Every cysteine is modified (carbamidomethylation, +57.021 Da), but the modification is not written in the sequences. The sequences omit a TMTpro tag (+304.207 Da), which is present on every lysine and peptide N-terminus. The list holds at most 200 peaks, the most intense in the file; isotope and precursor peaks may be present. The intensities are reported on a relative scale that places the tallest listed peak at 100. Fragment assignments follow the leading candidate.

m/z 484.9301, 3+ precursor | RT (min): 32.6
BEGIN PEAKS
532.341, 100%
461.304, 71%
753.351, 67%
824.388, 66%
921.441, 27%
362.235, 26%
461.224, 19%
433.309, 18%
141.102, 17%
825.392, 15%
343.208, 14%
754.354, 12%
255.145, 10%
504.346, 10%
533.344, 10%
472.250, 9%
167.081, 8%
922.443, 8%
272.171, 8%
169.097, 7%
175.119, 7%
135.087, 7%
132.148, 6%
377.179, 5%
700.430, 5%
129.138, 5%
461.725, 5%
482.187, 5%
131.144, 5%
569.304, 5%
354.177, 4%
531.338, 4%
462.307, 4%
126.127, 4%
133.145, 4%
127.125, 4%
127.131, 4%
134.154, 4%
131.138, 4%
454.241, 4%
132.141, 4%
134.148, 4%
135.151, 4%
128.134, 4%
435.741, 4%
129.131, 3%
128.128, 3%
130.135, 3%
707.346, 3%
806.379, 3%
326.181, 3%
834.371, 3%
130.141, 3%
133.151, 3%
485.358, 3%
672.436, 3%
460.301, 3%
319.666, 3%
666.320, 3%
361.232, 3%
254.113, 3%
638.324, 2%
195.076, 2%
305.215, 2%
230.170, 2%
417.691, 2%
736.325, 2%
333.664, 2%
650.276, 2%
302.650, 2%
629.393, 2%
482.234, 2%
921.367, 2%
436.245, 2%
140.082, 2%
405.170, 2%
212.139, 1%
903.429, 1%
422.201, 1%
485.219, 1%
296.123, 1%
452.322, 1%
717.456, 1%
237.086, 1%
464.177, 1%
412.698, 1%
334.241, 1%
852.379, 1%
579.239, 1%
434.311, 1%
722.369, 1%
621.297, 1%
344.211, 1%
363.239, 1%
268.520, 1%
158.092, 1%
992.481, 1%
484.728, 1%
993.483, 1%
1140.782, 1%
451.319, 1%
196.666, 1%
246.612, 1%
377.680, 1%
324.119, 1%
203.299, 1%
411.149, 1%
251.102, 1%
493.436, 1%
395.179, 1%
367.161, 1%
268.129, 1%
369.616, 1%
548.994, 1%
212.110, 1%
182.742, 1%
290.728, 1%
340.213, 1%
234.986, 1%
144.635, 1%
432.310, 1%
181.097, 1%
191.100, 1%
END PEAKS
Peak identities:
126.127 → reporter
127.125 → reporter
127.131 → reporter
128.128 → reporter
128.134 → reporter
129.131 → reporter
129.138 → reporter
130.135 → reporter
130.141 → reporter
131.138 → reporter
131.144 → reporter
132.141 → reporter
132.148 → reporter
133.145 → reporter
133.151 → reporter
134.148 → reporter
134.154 → reporter
135.151 → reporter
141.102 → int. AP-CO
158.092 → y1-NH3
167.081 → int. S[-18.0106]P
169.097 → int. AP
175.119 → y1
255.145 → y2-NH3
272.171 → y2
296.123 → int. S[-18.0106]PE
305.215 → tag ion
319.666 → y6++
326.181 → y3-NH3
334.241 → a1
343.208 → y3
344.211 → y3 isotope
362.235 → b1
363.239 → b1 isotope
367.161 → int. S[-18.0106]PEA
377.179 → y7++
377.680 → y7++ isotope
411.149 → int. DS[-18.0106]PE
412.698 → y8++
433.309 → a2
434.311 → a2 isotope
454.241 → y4-H2O
461.224 → y9++
461.304 → b2
461.725 → y9++ isotope
462.307 → b2 isotope
472.250 → y4
504.346 → a3
532.341 → b3
533.344 → b3 isotope
569.304 → y5
579.239 → int. PADS[-18.0106]PE
621.297 → y6-NH3
629.393 → b4
638.324 → y6
672.436 → a5
700.430 → b5
736.325 → y7-NH3
753.351 → y7
754.354 → y7 isotope
806.379 → y8-H2O
824.388 → y8
825.392 → y8 isotope
903.429 → y9-H2O
921.441 → y9
922.443 → y9 isotope
992.481 → y10
993.483 → y10 isotope
Shortlist:
- GVAPADS[-18.0106]PEAPR, 90%
Molecular formula: C57[13C]7H102N16[15N]2O20
Explained intensity: 87%
Bond coverage: 11 of 11
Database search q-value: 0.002
Protein: Ankyrin repeat and IBR domain-containing protein 1 (ANKIB1, Q9P2G1)
Residues: 731-742
Precursor neutral mass: 1451.768 Da

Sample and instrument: The specimen is from Homo sapiens. The sample: run type: fraction series; extract: Fe-NTA phosphopeptide enrichment; fraction: 19. Peptides were produced with trypsin as the protease. Acquisition: HCD on Orbitrap Ascend.